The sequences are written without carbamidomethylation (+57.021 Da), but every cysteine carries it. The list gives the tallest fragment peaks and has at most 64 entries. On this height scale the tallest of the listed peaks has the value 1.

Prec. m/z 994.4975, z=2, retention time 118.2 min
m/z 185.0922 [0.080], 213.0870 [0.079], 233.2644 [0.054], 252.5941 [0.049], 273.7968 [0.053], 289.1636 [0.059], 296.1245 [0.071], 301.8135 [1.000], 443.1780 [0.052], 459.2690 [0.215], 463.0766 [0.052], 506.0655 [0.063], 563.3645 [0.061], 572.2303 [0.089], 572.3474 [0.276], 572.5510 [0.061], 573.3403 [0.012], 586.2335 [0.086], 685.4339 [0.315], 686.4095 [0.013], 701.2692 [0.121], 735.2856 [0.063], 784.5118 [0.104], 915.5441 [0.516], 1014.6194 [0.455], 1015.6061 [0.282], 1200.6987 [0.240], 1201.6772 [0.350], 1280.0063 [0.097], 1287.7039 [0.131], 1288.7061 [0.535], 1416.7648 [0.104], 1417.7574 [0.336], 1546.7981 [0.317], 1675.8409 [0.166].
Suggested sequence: DPTEEESWVMVLLAVNR (prob. 99%)
Elemental formula: C87H138N22O29S; Calculated mass: 1986.9721 Da; Explained intensity: 46%; Bond coverage: 12 of 16; From protein: Glycoside hydrolase family 30 protein (SMACR_04400, A0A8S8ZSW8); Residues: 422-438; Taxon: Sordaria macrospora; Observed mass: 1986.980 Da
Identified fragments: a2 = 185.0922; b2 = 213.0870; y2 = 289.1636; b3-H2O = 296.1245; b4 = 443.1780; y4 = 459.2690; b5 = 572.2303; y5 = 572.3474; int. PTEEE = 586.2335; y6 = 685.4339; b6 = 701.2692; y7 = 784.5118; y8 = 915.5441; y9 = 1014.6194; y10 = 1200.6987; y11 = 1287.7039; y12 = 1416.7648

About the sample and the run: The sample was obtained from Sordaria macrospora. Experimental condition: strain: R19027 (wild type); genotype: wild type; genome: PRJNA391581; material: mycelium; time: 7 days; medium: BMM liquid medium; method: trypsin digestion, pH 8. Digestion protease: trypsin.